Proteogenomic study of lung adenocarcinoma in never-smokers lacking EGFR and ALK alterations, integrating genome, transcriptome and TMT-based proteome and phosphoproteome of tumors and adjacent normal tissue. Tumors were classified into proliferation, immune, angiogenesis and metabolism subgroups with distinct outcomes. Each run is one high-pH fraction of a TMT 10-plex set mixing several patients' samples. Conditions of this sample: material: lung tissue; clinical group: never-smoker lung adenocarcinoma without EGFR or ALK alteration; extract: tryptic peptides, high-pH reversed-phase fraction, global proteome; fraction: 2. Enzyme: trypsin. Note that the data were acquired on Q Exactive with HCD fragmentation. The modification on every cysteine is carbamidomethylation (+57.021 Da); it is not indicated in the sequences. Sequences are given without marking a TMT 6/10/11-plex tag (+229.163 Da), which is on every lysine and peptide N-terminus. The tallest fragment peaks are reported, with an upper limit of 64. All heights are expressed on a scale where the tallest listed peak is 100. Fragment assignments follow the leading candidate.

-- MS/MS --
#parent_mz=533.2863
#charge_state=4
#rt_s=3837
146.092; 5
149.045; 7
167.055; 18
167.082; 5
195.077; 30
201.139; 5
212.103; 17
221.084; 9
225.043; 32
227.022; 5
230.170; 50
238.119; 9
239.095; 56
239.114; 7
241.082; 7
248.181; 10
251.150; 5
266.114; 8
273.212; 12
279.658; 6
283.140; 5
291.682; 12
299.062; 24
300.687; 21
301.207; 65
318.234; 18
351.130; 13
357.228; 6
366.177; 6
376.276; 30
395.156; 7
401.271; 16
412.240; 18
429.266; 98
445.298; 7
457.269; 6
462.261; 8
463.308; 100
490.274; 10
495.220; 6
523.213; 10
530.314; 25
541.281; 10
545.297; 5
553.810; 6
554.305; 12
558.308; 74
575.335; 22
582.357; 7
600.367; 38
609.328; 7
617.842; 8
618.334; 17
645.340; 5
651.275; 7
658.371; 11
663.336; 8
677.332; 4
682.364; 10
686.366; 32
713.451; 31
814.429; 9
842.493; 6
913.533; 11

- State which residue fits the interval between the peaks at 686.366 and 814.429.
  Between the peaks lies a gap of 128.063, matching glutamine (Q), for which the residue mass is 128.059.

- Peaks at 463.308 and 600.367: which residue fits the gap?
  Between the peaks lies a gap of 137.059, matching histidine (H), for which the residue mass is 137.059.

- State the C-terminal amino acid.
  K (lysine).

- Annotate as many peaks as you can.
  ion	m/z
cleaved tag	230.170
int LH	251.150
a(1)	273.212
y(3)-H2O++	291.682
y(3)++	300.687
b(1)	301.207
y(4)++	357.228
y(1)	376.276
a(2)	401.271
b(2)-NH3	412.240
b(2)	429.266
y(2)-H2O	445.298
y(6)++	457.269
y(2)	463.308
a(3)	530.314
b(3)-NH3	541.281
b(3)	558.308
y(3)-H2O	582.357
y(3)	600.367
a(4)	658.371
b(4)	686.366
y(4)	713.451
b(5)	814.429
y(5)	842.493
y(6)	913.533

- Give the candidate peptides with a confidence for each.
  AQEQQQQM[Oxidation]AELHSK 0.90

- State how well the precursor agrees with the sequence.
  m/z (calc) = 533.2808; error = +10.3 ppm.

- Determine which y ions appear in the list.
  y1, y2, y3, y4, y5 and y6.

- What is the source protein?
  Ribosome-binding protein 1 (RRBP1, Q9P2E9), residues 908 to 921.